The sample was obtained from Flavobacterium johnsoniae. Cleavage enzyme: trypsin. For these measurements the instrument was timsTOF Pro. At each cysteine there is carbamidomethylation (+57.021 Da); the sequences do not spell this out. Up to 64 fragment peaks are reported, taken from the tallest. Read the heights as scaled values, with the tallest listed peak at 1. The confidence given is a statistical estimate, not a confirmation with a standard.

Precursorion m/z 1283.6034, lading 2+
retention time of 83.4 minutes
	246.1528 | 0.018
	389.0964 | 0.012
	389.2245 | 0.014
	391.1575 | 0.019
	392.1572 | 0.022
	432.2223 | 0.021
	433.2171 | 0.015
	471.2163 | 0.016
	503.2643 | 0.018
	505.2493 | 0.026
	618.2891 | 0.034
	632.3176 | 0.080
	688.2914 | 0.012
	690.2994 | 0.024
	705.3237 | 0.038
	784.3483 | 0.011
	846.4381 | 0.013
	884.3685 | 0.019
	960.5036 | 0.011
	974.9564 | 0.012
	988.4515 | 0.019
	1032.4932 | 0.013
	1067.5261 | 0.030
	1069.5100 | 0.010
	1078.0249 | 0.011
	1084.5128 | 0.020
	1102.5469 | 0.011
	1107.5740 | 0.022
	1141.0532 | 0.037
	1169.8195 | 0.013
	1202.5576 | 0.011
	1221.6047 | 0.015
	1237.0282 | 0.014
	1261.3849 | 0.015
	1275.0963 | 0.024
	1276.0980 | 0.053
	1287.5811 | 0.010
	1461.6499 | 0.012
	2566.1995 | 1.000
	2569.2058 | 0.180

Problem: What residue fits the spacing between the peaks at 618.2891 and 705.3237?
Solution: A difference of 87.0346 is observed; it matches serine (S), residue mass 87.0320.

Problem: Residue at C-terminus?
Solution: Arginine, symbol R.

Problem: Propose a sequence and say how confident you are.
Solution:
  DGIFANSPWIDENFNTIQ[Deamidated]AWAR (98%)

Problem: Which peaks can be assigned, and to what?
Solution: 246.1528: y2 | 503.2643: y4 | 632.3176: y5 | 846.4381: y7 | 960.5036: y8 | 1107.5740: y9 | 1221.6047: y10 | 974.9564: y16^2 | 1141.0532: y19^2 | 618.2891: b6 | 705.3237: b7 | 988.4515: b9 | 688.2914: b7-NH3 | 784.3483: b8-H2O | 1084.5128: b10-NH3 | 1275.0963: precursor-NH3^2 | 2566.1995: precursor

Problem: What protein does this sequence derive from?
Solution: Transporter (SAMN05444388_102590, A0A1M5JLB0), residues 77 to 98 (other genes whose proteins hold it: 1).

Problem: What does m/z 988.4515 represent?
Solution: Ion: b9. m/z: 988.4515. Corresponds to the first 9 residues (DGIFANSPW), charge 1+.